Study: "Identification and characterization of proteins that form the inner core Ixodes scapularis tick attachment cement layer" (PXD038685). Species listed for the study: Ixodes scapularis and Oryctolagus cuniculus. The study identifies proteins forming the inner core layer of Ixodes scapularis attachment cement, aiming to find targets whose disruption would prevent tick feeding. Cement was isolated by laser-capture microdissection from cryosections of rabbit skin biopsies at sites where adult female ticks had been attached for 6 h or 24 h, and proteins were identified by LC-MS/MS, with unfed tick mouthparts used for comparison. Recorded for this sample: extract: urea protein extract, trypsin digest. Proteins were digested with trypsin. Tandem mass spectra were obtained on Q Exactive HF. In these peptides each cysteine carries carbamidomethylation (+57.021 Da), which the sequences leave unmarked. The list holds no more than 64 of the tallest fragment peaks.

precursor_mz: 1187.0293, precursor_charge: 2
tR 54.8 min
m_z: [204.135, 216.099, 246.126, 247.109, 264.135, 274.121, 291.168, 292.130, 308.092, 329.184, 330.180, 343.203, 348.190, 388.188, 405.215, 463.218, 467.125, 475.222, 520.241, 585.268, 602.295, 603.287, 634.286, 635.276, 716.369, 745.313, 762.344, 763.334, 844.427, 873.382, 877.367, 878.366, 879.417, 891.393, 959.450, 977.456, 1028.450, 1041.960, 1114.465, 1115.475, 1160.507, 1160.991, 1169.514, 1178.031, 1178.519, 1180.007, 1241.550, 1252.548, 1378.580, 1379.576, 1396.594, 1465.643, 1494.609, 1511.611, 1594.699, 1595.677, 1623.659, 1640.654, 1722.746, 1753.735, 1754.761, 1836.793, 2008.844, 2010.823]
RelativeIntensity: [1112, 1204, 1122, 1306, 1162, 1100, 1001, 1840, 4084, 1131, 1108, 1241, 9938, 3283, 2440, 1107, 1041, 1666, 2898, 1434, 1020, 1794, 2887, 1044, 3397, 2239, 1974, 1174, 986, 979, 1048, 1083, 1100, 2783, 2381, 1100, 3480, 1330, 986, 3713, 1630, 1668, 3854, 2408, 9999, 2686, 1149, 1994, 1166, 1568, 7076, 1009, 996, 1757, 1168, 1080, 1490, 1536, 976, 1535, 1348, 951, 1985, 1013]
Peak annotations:
204.135,y2
216.099,int(SQ)
264.135,a2
274.121,b2-H2O
291.168,y3
292.130,b2
329.184,int(LSQ)
330.180,y4-H2O
348.190,y4
388.188,b3-NH3
405.215,b3
463.218,y5
475.222,b4-NH3
520.241,y6
602.295,b5-H2O
603.287,b5-NH3
634.286,y7
716.369,b6-NH3
745.313,y8-NH3
762.344,y8
844.427,b7-H2O
873.382,y9-H2O
877.367,y17++
891.393,y9
959.450,b8-H2O
977.456,b8
1028.450,y10
1041.960,b19++
1114.465,y21-NH3++
1115.475,y11
1178.031,precursor-H2O++
1178.519,precursor-NH3++
1241.550,b11-NH3
1252.548,y12
1378.580,y14-H2O
1379.576,y14-NH3
1396.594,y14
1465.643,b13-NH3
1494.609,y15-NH3
1511.611,y15
1594.699,b14-NH3
1623.659,y16-NH3
1640.654,y16
1722.746,b15-NH3
1753.735,y17
1836.793,b16-NH3
2008.844,b18-NH3
Interpretation: QYLSQLEDGSHSHEQNGDGSGK
How sure: 0.99
Modifications: none
Formula: C96H145N31O40
Theoretical neutral mass: 2372.0265 Da
Share of listed intensity explained: 78%
Neutral mass: 2372.044 Da
Order not shown by the fragments: Q1-Y2, S4-Q5, G9-S10, G21-K22